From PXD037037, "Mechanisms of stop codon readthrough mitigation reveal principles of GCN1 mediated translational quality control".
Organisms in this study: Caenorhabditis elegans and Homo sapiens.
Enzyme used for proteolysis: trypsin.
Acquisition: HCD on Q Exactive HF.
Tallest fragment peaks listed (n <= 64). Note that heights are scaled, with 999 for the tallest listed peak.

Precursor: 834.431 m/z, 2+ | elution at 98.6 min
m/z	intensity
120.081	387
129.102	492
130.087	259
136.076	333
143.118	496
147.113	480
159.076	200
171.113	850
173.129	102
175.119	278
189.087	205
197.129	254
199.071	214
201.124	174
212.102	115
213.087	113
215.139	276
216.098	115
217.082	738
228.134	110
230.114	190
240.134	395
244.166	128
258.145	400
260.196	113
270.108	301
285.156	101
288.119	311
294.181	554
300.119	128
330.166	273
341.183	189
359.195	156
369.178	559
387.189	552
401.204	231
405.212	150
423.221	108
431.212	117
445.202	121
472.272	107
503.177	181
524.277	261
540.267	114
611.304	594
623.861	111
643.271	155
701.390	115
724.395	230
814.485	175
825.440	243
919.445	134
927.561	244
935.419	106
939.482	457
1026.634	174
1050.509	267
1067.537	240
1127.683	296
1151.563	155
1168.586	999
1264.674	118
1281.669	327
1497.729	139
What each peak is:
ion	m/z
y_1 +K	147.113
y_2 +F	294.181
y_3 +E	423.221
y_4 +T	524.277
y_5 +S	611.304
y_6 +L	724.395
y_7 +T	825.440
y_8 +N	939.482
y_9 +Q	1067.537
y_10 +T	1168.586
y_11 +I	1281.669
b_2 +VA	171.113
b_3 +S	258.145
b_4 +E	387.189
y_1-H2O	129.102
y_1-NH3	130.087
y_3-H2O	405.212
y_9-NH3	1050.509
y_10-NH3	1151.563
b_3-H2O	240.134
b_4-H2O	369.178
a_2	143.118
a_4	359.195
internal AS	159.076
internal LS-CO	173.129
internal ST	189.087
internal IT-H2O	197.129
internal SE-H2O	199.071
internal LS	201.124
internal TQ-H2O	212.102
internal IT	215.139
internal NT	216.098
internal SE	217.082
internal TQ	230.114
internal ASE-H2O	270.108
internal ASE	288.119
internal SEI	330.166
internal ASEI	401.204
internal SEIT	431.212
internal TQNT	445.202
imm. F	120.081
Possible peptides: {"VASEITQNTLSTEFK": 0.99}
Mods: none | Formula: C72H118N18O27 | Monoisotopic mass: 1666.8414 Da | Explained intensity: 79% | Cleavages seen: 13 of 14 | Source protein: Protein F37C4.5 (CELE_ZK1055.7, O76449) | Location: 337-351 | Protein's organism: Caenorhabditis elegans | Observed mass: 1666.847 Da | Specificity: one end was not made by the enzyme